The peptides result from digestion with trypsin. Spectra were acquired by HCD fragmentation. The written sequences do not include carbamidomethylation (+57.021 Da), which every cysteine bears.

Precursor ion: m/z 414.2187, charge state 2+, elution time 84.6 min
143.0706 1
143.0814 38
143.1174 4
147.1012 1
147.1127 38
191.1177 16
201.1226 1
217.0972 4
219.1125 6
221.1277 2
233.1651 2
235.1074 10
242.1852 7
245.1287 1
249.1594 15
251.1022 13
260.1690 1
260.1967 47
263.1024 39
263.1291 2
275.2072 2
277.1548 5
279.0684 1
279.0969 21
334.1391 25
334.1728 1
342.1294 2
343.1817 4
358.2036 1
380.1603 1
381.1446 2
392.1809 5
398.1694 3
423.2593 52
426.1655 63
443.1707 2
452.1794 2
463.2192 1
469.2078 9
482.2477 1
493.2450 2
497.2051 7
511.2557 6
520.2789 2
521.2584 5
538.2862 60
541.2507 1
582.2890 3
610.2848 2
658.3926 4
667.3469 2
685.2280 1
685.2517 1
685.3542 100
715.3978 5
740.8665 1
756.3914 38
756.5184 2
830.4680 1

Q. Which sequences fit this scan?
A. {"AAFDYLK": "99%"}

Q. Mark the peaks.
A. 143.0814 -> b2; 147.1127 -> y1; 191.1177 -> AF-CO internal; 219.1125 -> AF internal; 235.1074 -> FD-CO internal; 242.1852 -> y2-H2O; 249.1594 -> YL-CO internal; 251.1022 -> DY-CO internal; 260.1967 -> y2; 263.1024 -> FD internal; 277.1548 -> YL internal; 279.0969 -> DY internal; 334.1391 -> AFD internal; 334.1728 -> y5-H2O 2+; 343.1817 -> y5 2+; 392.1809 -> DYL internal; 423.2593 -> y3; 426.1655 -> FDY internal; 497.2051 -> AFDY internal; 520.2789 -> y4-H2O; 521.2584 -> y4-NH3; 538.2862 -> y4; 667.3469 -> y5-H2O; 685.3542 -> y5; 756.3914 -> y6

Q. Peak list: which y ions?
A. y1, y2, y3, y4, y5 and y6.

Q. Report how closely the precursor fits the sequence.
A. The theoretical value, m/z 414.2185, yields a relative error of +0.4 ppm.

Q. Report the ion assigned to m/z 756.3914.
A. The annotation at m/z 756.3914 is y6, which stands for the last 6 residues (AFDYLK), charge 1+.

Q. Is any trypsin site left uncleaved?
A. None were missed.